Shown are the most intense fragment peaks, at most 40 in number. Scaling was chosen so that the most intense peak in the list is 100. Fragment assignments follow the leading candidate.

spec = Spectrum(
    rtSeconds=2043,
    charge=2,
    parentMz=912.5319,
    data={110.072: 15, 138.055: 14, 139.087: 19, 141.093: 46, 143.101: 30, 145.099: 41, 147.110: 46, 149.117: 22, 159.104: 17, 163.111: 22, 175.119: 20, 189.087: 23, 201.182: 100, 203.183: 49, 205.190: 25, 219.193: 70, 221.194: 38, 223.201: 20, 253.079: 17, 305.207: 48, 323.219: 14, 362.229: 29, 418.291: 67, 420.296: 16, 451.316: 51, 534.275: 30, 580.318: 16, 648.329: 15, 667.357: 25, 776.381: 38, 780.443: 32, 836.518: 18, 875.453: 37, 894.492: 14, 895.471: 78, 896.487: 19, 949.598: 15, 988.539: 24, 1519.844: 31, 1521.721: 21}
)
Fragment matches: y1 451.316 | y5 836.518 | y6 949.598 | b1 362.229 | b3 534.275 | b4 648.329 | b5 776.381 | b6 875.453 | b7 988.539
Top candidate: (itraq8)-GGDNQVLGSLQK(itraq8)
Confidence: 90%
Elemental formula: C64[13C]14H134N22[15N]2O25
Monoisotopic mass: 1823.0362 Da
Mass error: +7.1 ppm
Bonds covered: 7 of 11
Protein match: Phosphoinositide phospholipase C (C7M84_022033, A0A3R7T0Z4)
Position in protein: 832-843
Protein's organism: Penaeus vannamei
Observed mass: 1823.049 Da
Residues whose order the peaks leave open: G2-D3, G8-Q11

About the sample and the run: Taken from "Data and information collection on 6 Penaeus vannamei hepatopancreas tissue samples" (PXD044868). Sample species: Penaeus vannamei. Cleaved with trypsin. Instrument = Q Exactive HF.